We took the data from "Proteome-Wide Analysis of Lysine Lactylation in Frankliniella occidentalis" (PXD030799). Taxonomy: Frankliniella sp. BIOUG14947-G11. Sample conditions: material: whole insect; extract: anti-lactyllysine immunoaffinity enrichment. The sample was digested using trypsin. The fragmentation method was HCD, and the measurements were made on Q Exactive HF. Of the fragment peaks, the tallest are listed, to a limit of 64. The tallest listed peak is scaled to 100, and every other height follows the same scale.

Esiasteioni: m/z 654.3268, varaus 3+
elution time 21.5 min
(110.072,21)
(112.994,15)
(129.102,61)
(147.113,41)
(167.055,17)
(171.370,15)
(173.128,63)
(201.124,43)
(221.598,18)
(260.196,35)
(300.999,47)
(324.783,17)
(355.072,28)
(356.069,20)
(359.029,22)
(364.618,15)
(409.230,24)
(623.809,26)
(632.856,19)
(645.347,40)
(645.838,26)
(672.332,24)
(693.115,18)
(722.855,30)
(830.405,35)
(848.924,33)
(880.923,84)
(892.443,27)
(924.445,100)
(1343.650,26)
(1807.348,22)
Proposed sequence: LSTSQTPHGQTTK(lac)M(ox)DLK
Confidence: low, 45%
Alternative assignments: something unlisted [low, 55%]
Peak annotations: {"110.072": "immonium H", "129.102": "y1-18", "147.113": "y1", "173.128": "a2", "201.124": "b2", "260.196": "y2", "623.809": "y10^2", "672.332": "y11^2", "722.855": "y12^2", "830.405": "y14^2", "848.924": "y15-64^2", "880.923": "y15^2", "892.443": "y16-64^2", "924.445": "y16^2", "1343.650": "y11"}